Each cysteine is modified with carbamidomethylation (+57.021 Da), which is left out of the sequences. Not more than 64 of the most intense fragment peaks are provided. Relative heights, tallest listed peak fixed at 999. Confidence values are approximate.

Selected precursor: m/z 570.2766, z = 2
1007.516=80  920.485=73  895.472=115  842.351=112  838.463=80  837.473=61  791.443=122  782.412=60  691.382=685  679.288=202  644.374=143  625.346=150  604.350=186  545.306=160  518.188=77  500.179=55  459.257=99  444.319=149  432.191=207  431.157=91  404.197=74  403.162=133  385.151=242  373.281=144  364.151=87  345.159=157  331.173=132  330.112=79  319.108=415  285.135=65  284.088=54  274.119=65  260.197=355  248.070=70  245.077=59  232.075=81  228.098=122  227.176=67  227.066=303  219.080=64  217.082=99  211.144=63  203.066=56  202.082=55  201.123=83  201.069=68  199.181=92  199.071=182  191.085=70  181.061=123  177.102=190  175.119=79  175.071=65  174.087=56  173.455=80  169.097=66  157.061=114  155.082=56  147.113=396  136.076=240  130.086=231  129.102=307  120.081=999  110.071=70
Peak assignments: 120.081 -> immonium F, 691.382 -> y6, 319.108 -> int(SCA), 147.113 -> y1, 260.197 -> y2, 129.102 -> y1-H2O, 227.066 -> b2-H2O, 130.086 -> y1-NH3, 432.191 -> int(SCAL), 604.350 -> y5, 345.159 -> int(CAL), 444.319 -> y4, 373.281 -> y3, 895.472 -> y8, 217.082 -> a2, 199.181 -> int(LL-CO), 431.157 -> b4-H2O, 232.075 -> int(CA), 518.188 -> b5-H2O, 248.070 -> int(SC), 227.176 -> int(LL), 245.077 -> b2, 284.088 -> b3-H2O
Best candidate: EDGFSCALLK
Conf.: 99%
Modified residues: only the fixed ones
Chemical formula: C49H78N12O17S
Theoretical neutral mass: 1138.5329 Da
Mass error: +5.1 ppm
Explained intensity: 56%
Species: Fusobacterium nucleatum
Observed mass: 1138.539 Da

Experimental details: The sample under study is from Fusobacterium nucleatum subsp. nucleatum ATCC 23726. Proteins were digested with trypsin. Acquisition details: instrument Orbitrap Fusion, fragmentation HCD.